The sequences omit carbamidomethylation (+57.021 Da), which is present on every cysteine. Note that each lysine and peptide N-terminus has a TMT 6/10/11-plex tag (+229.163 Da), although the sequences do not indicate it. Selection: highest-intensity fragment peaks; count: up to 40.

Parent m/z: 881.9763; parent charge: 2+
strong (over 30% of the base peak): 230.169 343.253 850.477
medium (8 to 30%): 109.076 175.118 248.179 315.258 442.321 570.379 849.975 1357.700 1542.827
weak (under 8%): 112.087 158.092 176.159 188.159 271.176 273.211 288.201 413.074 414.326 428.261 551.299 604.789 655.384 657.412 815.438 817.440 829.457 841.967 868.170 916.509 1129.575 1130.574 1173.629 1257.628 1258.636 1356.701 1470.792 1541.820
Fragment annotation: 175.118 (y1 +R), 288.201 (y2 +L), 343.253 (b1 +L), 442.321 (b2 +V), 570.379 (b3 +Q), 657.412 (b4 +S), 817.440 (b5 +C), 916.509 (b6 +V), 158.092 (y1-NH3), 271.176 (y2-NH3), 428.261 (y4-CH4SO), 655.384 (y7-CH4SO), 1129.575 (y11-CH4SO), 1257.628 (y12-CH4SO), 1356.701 (y13-CH4SO), 315.258 (a1), 414.326 (a2), 849.975 (precursor-CH4SO²⁺), 112.087 (imm(R-NH3)), 230.169 (intact tag), 1258.636 (y12-CH4SO isotope)
Leading candidate: LVQSCVQGAVGM[Oxidation]LR (99%)
Modified residues: oxidation on M12
Monoisotopic mass: 1761.9433 Da
Share of listed intensity explained: 52%
Bond coverage: 8 of 13
Protein match: E3 ubiquitin-protein ligase RNF213 (Rnf213, E9Q555)
Protein's organism: Mus musculus
Precursor neutral mass: 1761.938 Da
Order not shown by the fragments: Q7-M12

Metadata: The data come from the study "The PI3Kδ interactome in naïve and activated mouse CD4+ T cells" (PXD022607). The sample was prepared from Mus musculus. Digestion protease: trypsin. Tandem mass spectra were obtained on Q Exactive Plus by means of HCD fragmentation.